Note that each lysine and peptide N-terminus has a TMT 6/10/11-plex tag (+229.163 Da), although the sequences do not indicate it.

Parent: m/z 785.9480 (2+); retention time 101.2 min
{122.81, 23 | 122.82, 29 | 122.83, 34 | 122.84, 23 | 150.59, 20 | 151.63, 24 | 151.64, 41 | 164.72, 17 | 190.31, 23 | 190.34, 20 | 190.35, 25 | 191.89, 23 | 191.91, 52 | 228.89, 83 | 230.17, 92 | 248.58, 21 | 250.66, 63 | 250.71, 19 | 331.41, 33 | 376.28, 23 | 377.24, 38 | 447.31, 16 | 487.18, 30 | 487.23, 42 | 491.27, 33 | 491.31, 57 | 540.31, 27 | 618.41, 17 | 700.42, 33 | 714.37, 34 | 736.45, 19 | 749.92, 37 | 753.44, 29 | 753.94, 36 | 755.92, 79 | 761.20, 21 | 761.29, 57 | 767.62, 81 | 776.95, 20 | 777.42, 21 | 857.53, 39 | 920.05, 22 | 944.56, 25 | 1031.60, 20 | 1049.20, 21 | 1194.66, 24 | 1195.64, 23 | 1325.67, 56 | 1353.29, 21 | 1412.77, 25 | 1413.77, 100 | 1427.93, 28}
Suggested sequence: FYSSPEALAK
Assignment confidence: 0.99
Mods: only the fixed ones
Elemental formula: C68[13C]8H117N13[15N]2O20
Intensity explained: 21%
Observed mass: 1569.881 Da
Specificity: one end was not made by the enzyme
Assignments: 230.17 is tag ion | 376.28 is y1 | 377.24 is b1 | 447.31 is y2 | 540.31 is b2 | 714.37 is b4 | 776.95 is precursor-H2O++ | 777.42 is precursor-NH3++ | 857.53 is y6 | 944.56 is y7 | 1031.60 is y8 | 1194.66 is y9

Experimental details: The sample was sourced from Lacticaseibacillus rhamnosus. Conditions of this sample: strain: BS-Pro-8 (KCTC 15876BP); material: bacterial vesicles (extracellular vesicles and cell-derived vesicles, pooled); method: TMT 6-plex, nano-LC C18, Orbitrap Exploris 480; tmt channels: extracellular vesicles and cell-derived vesicles. Peptides were generated by digestion with trypsin. Fragmentation was carried out by HCD.